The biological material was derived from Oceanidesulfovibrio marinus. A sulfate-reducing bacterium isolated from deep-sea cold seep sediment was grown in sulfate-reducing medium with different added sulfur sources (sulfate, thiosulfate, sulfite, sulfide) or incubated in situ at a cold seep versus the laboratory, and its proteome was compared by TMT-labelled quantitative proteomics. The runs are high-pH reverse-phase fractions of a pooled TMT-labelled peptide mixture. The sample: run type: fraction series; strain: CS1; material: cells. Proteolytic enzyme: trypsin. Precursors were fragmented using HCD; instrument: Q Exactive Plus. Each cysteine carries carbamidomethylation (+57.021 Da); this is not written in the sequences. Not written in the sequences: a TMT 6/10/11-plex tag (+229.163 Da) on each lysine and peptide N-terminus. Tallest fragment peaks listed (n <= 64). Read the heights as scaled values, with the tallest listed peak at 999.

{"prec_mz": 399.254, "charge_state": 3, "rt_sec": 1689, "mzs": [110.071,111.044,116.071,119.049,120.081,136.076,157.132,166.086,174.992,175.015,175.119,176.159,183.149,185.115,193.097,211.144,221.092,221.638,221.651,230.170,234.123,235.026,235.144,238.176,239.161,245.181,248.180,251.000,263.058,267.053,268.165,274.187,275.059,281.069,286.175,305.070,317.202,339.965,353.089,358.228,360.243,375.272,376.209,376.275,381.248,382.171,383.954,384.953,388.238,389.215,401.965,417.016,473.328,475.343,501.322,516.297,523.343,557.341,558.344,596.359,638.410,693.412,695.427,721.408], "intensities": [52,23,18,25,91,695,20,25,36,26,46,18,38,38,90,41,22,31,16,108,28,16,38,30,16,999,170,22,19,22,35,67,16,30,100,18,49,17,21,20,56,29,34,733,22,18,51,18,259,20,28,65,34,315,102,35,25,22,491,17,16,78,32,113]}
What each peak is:
| m/z | ion |
|---|---|
| 376.275 | y1 |
| 475.343 | y2 |
| 238.176 | y2(2+) |
| 638.410 | y3 |
| 695.427 | y4 |
| 317.202 | b1 |
| 388.238 | b2 |
| 501.322 | b3 |
| 558.344 | b4 |
| 721.408 | b5 |
| 360.243 | a2 |
| 473.328 | a3 |
| 693.412 | a5 |
| 193.097 | internal-GY-28 |
| 221.092 | internal-GY |
| 136.076 | Y immonium |
| 230.170 | whole tag |
First choice: SAIGYVK (confident, 99%)
PTMs: only the fixed ones
Elemental formula: C50[13C]8H96N10[15N]2O14
Matched intensity: 55%
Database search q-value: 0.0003
From protein: NAD(P)/FAD-dependent oxidoreductase (DQK91_07095, A0A6P1ZLX6)
Residues the ladder does not order: none